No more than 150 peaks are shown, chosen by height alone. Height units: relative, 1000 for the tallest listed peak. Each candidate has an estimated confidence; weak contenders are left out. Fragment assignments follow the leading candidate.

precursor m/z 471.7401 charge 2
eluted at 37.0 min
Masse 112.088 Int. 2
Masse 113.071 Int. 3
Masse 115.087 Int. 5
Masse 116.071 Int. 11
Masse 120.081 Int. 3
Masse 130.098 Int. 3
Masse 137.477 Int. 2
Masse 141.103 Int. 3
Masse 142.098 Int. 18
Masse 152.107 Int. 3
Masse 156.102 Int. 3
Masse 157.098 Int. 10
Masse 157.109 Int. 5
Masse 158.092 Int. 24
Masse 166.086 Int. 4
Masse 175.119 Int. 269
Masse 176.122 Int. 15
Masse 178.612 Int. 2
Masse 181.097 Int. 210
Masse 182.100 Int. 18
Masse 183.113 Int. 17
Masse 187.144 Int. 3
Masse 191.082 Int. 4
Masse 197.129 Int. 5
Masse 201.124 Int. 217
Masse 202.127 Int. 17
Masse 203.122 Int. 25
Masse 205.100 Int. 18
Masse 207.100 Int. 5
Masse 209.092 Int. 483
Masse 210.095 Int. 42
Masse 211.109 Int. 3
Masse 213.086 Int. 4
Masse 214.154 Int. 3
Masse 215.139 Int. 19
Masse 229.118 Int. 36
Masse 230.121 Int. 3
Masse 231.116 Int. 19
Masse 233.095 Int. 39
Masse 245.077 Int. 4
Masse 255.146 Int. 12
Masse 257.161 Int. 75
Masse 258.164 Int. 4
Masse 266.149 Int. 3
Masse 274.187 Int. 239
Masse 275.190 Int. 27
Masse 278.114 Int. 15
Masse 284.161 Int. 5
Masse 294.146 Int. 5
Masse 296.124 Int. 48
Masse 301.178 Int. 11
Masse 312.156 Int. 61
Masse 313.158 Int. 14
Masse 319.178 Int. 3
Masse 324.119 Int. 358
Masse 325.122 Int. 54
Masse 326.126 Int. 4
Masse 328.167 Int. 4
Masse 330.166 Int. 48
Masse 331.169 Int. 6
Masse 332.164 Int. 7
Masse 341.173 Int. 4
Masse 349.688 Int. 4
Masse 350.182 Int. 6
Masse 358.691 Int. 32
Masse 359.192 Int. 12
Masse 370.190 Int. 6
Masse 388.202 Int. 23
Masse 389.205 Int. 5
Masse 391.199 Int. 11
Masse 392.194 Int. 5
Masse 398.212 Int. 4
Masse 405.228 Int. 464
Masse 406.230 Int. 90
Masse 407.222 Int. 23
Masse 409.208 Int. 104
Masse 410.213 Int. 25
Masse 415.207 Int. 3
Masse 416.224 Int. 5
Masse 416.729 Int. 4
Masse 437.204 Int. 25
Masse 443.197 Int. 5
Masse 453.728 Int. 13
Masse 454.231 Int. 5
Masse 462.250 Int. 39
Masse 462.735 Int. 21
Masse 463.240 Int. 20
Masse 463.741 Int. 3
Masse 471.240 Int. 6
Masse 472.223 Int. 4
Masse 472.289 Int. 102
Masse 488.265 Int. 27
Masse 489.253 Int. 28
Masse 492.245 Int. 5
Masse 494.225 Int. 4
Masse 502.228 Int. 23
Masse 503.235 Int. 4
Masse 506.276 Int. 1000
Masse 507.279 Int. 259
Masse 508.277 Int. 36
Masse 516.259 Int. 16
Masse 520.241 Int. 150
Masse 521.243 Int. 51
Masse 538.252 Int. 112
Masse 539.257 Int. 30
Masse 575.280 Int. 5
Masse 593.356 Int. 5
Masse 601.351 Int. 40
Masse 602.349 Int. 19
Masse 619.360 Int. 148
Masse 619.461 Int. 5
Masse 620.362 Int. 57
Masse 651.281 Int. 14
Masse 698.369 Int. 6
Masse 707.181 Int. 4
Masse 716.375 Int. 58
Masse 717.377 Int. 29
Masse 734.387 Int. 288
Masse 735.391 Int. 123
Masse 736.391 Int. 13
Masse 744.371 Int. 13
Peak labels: {"175.119": "y1", "274.187": "y2", "405.228": "y3", "506.276": "y4", "619.360": "y5", "734.387": "y6", "416.224": "y7^2+", "209.092": "b2", "324.119": "b3", "437.204": "b4", "538.252": "b5", "157.109": "y1-H2O", "158.092": "y1-NH3", "257.161": "y2-NH3", "388.202": "y3-NH3", "488.265": "y4-H2O", "489.253": "y4-NH3", "601.351": "y5-H2O", "301.178": "y5-H2O^2+", "716.375": "y6-H2O", "358.691": "y6-H2O^2+", "407.222": "y7-H2O^2+", "191.082": "b2-H2O", "520.241": "b5-H2O", "651.281": "b6-H2O", "181.097": "a2", "296.124": "a3", "409.208": "a4", "462.735": "precursor-H2O^2+", "187.144": "int. LT-CO", "197.129": "int. LT-H2O", "201.124": "int. DL-CO", "203.122": "int. MV-CO", "205.100": "int. TM-CO", "213.086": "int. PD", "215.139": "int. LT", "229.118": "int. DL", "231.116": "int. MV", "233.095": "int. TM", "312.156": "int. DLT-H2O", "330.166": "int. DLT", "332.164": "int. TMV", "112.088": "imm R-NH3", "176.122": "y1 isotope", "182.100": "a2 isotope", "202.127": "int. DL-CO isotope", "210.095": "b2 isotope", "230.121": "int. DL isotope", "258.164": "y2-NH3 isotope", "275.190": "y2 isotope", "313.158": "int. DLT-H2O isotope", "325.122": "b3 isotope", "326.126": "b3 2nd isotope", "331.169": "int. DLT isotope", "359.192": "y6-H2O^2+ isotope", "389.205": "y3-NH3 isotope", "406.230": "y3 isotope", "410.213": "a4 isotope", "416.729": "y7^2+ isotope", "463.240": "precursor-H2O^2+ isotope", "463.741": "precursor-H2O^2+ 2nd isotope", "507.279": "y4 isotope", "521.243": "b5-H2O isotope", "539.257": "b5 isotope", "620.362": "y5 isotope", "717.377": "y6-H2O isotope", "735.391": "y6 isotope", "736.391": "y6 2nd isotope"}
Best candidate: [-17.0265]-QPDLTMVR
Certainty: confident
Other possibilities: none
Modified residues: cyclisation to pyroglutamate on the N-terminus
Formula: C40H67N11O13S
Bond coverage: 7 of 7
From protein: Gigaxonin (GAN, Q9H2C0)
Protein positions: 404-411
Taxon: Homo sapiens
Neutral mass: 941.466 Da
Order not shown by the fragments: none

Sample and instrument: The specimen is from Homo sapiens. Digestion enzyme: trypsin. Fragmentation: HCD.